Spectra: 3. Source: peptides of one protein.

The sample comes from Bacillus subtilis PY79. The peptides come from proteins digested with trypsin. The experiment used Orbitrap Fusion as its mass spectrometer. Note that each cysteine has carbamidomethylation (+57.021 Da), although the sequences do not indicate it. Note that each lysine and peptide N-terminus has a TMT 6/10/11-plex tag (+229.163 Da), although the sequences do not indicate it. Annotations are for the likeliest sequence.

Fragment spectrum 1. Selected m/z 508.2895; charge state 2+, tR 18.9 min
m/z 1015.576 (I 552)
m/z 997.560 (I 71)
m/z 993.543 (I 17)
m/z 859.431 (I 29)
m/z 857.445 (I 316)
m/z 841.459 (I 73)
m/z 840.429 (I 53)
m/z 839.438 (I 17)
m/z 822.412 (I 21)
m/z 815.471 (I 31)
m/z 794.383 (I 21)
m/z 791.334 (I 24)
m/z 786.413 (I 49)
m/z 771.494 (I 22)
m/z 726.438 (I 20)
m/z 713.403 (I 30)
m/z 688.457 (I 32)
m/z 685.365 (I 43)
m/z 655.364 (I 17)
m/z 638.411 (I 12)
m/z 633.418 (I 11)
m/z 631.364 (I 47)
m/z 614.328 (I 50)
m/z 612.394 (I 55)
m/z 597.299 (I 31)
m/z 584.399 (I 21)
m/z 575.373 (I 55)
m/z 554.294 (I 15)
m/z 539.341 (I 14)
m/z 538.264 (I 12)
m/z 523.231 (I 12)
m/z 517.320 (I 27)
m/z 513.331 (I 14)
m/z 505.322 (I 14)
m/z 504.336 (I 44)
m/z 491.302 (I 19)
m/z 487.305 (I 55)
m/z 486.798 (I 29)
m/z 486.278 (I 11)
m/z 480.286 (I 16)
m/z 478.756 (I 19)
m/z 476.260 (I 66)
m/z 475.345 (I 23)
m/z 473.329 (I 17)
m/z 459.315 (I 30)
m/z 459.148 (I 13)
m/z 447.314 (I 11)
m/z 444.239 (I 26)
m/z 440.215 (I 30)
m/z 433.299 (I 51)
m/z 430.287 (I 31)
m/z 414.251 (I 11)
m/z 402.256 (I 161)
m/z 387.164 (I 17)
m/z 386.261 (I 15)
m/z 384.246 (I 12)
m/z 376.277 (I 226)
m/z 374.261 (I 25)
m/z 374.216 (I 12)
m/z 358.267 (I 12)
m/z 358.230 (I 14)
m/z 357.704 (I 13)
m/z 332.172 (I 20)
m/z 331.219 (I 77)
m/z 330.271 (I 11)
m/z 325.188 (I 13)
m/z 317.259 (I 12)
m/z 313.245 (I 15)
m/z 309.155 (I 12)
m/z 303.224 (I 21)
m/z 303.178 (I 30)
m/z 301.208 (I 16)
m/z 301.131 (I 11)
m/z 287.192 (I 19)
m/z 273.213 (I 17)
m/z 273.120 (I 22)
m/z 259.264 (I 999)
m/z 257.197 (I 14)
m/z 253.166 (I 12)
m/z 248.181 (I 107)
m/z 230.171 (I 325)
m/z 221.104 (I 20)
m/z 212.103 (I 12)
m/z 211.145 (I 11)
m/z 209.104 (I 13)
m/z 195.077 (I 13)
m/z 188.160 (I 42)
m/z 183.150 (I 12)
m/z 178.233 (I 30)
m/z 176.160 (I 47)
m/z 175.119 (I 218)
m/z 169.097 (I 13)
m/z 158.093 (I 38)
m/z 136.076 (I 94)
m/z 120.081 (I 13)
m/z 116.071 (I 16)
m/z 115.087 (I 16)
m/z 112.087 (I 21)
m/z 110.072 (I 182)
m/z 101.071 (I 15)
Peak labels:
ion	m/z
immonium R-NH3	112.09
y1-NH3+	158.09
y1+	175.12
whole tag	230.17
y2-NH3+	273.12
a1+	303.22
b1+	331.22
a2+	374.26
b2-H2O+	384.25
y3-NH3+	387.16
b2+	402.26
a4+	584.40
y5-NH3+	597.30
b4+	612.39
y5+	614.33
y6+	685.37
b5+	726.44
b6+	841.46
parent+	1015.58
Best candidate: TAPLNDR, probability 99%

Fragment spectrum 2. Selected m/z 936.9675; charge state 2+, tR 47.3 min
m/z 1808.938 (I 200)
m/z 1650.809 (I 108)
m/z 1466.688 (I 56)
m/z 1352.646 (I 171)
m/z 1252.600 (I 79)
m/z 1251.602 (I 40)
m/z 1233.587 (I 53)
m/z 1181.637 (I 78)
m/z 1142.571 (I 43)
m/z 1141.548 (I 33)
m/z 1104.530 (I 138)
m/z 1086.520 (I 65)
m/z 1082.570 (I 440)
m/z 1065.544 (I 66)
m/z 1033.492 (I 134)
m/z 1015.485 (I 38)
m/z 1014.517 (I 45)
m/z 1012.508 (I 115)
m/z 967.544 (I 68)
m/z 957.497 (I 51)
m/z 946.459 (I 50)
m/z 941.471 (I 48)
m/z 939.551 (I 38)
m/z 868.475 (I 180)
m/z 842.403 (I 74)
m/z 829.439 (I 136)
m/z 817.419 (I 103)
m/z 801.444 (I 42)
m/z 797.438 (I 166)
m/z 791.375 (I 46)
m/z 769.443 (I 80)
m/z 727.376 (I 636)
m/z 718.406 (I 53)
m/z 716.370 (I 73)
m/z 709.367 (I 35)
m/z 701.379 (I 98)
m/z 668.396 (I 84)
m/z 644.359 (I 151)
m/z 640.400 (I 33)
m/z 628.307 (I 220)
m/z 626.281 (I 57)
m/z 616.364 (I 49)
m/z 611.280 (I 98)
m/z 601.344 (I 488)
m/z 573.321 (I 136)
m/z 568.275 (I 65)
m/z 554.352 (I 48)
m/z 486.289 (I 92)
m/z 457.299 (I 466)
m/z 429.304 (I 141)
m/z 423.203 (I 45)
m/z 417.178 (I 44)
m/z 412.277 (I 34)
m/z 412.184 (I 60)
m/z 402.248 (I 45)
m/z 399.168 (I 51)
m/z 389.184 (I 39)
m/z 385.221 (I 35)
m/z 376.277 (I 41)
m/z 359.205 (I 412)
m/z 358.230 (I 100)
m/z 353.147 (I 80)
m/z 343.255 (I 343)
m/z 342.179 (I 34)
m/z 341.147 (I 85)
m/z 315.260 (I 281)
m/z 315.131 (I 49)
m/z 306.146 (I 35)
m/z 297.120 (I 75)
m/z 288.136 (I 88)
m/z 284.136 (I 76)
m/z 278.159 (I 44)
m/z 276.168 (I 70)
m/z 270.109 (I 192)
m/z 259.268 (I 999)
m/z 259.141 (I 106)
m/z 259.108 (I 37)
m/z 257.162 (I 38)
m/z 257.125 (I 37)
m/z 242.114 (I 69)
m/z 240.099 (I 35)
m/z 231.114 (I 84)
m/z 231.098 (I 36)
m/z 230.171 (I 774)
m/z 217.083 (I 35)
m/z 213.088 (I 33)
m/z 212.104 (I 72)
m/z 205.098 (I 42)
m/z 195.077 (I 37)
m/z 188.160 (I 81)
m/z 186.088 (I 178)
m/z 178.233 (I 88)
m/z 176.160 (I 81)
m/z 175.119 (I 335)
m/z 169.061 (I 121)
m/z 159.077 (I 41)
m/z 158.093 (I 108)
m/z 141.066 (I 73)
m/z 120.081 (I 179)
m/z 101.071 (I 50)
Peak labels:
ion	m/z
y1-NH3+	158.09
y1+	175.12
whole tag	230.17
y2-NH3+	259.14
PGD internal	270.11
y2+	276.17
NEA-H2O internal	297.12
NEA internal	315.13
a1+	315.26
PNE internal	341.15
b1+	343.26
y3-CH4SO+	359.21
PNEA internal	412.18
y3+	423.20
a2+	429.30
b2+	457.30
b3+	554.35
PNEAVD internal	626.28
y6-CH4SO+	628.31
a4+	640.40
b4+	668.40
y7-CH4SO+	727.38
a5+	769.44
y7+	791.38
b5+	797.44
y8-CH4SO+	842.40
b6+	868.48
a7+	939.55
y9-CH4SO+	941.47
b7+	967.54
y10-CH4SO+	1012.51
b8-NH3+	1065.54
b8+	1082.57
y11-CH4SO+	1141.55
b9+	1181.64
y13-CH4SO+	1352.65
y14-CH4SO+	1466.69
Best candidate: LNPNEAVDVPGDM[+15.9949]TR, probability 99%

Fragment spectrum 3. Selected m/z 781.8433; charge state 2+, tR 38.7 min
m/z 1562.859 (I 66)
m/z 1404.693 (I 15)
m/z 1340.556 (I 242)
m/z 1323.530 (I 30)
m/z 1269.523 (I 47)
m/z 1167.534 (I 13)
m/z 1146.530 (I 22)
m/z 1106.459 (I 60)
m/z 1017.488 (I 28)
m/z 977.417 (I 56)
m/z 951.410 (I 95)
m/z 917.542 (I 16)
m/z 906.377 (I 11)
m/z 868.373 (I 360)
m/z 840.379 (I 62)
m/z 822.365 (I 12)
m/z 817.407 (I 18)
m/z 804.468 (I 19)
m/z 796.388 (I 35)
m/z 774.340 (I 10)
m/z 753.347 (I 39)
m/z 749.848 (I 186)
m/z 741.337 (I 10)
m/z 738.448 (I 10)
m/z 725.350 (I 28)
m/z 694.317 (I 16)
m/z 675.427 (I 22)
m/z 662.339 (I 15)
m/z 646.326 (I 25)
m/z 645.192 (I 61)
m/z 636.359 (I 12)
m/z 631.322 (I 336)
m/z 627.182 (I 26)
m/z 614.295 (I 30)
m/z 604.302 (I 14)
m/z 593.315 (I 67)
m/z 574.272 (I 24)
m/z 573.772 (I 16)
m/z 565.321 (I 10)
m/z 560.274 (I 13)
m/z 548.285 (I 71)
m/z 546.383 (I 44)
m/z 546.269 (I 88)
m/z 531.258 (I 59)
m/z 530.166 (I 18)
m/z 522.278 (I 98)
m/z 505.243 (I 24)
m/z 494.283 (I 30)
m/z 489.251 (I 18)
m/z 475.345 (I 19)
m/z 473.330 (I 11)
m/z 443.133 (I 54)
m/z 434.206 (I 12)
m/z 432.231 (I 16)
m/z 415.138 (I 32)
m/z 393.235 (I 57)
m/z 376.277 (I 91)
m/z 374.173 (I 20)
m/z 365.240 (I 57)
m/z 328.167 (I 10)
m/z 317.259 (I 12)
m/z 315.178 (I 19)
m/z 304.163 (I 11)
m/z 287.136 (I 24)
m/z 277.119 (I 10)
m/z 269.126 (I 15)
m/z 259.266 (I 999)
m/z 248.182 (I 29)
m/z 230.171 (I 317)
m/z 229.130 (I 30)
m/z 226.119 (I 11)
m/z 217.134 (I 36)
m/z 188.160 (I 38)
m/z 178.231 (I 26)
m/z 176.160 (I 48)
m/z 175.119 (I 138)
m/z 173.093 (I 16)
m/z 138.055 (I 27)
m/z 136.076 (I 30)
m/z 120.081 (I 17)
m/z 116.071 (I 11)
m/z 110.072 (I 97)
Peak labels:
ion	m/z
immonium F	120.08
immonium Y	136.08
y1+	175.12
whole tag	230.17
y2-NH3+	287.14
y2+	304.16
a1+	365.24
PFE internal	374.17
b1+	393.24
y3-NH3+	434.21
a2+	494.28
b2+	522.28
y4-NH3+	531.26
y4+	548.29
a3+	565.32
b3+	593.32
y5-CH4SO+	631.32
a4+	725.35
parent-CH4SO++	749.85
b4+	753.35
a5+	840.38
b5+	868.37
y7-CH4SO+	906.38
b6-CH4SO+	951.41
y8-CH4SO+	977.42
y9-CH4SO+	1106.46
Best candidate: YEACDM[+15.9949]PFER, probability 99%

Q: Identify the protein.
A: Bifunctional cytochrome P450/NADPH--P450 reductase 1 (cypD, O08394).

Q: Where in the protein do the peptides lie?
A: LNPNEAVDVPGDMTR (135-149), TAPLNDR (524-530), YEACDMPFER (820-829).

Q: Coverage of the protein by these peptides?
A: 32 of 1061 amino acid residues (3%).